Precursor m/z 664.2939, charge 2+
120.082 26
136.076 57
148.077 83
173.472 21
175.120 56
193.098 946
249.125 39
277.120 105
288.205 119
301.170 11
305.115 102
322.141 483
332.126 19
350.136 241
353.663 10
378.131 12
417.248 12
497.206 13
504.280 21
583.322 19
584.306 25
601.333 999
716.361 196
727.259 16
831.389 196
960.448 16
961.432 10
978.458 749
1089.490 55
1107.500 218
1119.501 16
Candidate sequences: {"[Carbamidomethyl]-YEFDDPSEIR": 0.80}
Observed mass: 1326.573 Da
Fragment assignments:
120.082 26 immonium F
136.076 57 immonium Y
148.077 83 n/a
173.472 21 n/a
175.120 56 y1
193.098 946 a1
249.125 39 int(EF-CO)
277.120 105 int(EF)
288.205 119 y2
301.170 11 y5^2
305.115 102 n/a
322.141 483 a2
332.126 19 b2-H2O
350.136 241 b2
353.663 10 n/a
378.131 12 int(FDD)
417.248 12 y3
497.206 13 b3
504.280 21 y4
583.322 19 y5-H2O
584.306 25 y5-NH3
601.333 999 y5
716.361 196 y6
727.259 16 b5
831.389 196 y7
960.448 16 y8-H2O
961.432 10 y8-NH3
978.458 749 y8
1089.490 55 y9-H2O
1107.500 218 y9
1119.501 16 n/a

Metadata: Sample: Candidatus Kuenenia stuttgartensis. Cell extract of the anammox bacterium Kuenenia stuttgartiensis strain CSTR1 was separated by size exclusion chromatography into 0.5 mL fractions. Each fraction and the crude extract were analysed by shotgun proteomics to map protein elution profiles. Conditions of this sample: run type: fraction series; strain: CSTR1; material: cell extract; extract: size exclusion fraction F4 (0.5 mL); fraction: F4. Protease: trypsin. How were the spectra acquired? On Orbitrap Fusion, using HCD.